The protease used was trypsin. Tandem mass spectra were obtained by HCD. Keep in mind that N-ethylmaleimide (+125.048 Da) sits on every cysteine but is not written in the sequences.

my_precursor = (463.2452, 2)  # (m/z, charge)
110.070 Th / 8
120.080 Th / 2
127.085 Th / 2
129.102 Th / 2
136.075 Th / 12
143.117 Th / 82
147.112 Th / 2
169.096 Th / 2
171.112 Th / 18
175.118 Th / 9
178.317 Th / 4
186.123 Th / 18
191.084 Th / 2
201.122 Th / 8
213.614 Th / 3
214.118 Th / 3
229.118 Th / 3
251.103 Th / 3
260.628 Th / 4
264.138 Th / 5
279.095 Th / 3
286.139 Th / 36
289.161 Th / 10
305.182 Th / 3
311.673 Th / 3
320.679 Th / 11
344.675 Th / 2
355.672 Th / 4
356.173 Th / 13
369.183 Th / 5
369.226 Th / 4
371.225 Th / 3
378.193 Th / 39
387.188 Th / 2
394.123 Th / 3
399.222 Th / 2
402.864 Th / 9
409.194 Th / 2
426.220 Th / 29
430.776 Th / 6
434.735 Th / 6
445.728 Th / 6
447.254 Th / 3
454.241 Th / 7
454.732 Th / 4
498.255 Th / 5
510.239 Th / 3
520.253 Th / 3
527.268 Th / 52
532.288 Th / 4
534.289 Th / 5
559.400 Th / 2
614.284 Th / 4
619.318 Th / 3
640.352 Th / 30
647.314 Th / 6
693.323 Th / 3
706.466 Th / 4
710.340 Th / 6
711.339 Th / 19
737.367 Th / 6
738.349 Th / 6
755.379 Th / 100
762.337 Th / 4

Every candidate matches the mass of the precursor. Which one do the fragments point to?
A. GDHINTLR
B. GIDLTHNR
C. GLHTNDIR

Answer B: GIDLTHNR.

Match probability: 0.99
Peak identities: Imm-H at 110.07 | a_2 at 143.12 | b_2 at 171.11 | y_1 at 175.12 | internal ID-28 at 201.12 | internal ID at 229.12 | y_4^2 at 264.14 | b_3 at 286.14 | y_2 at 289.16 | y_5-18^2 at 311.67 | y_5^2 at 320.68 | y_6-18^2 at 369.18 | a_4 at 371.23 | y_6^2 at 378.19 | b_4 at 399.22 | y_3-17 at 409.19 | y_3 at 426.22 | y_7^2 at 434.74 | p-18^2 at 454.24 | p-17^2 at 454.73 | y_4-17 at 510.24 | y_4 at 527.27 | b_6-18 at 619.32 | y_5 at 640.35 | y_6-18 at 737.37 | y_6-17 at 738.35 | y_6 at 755.38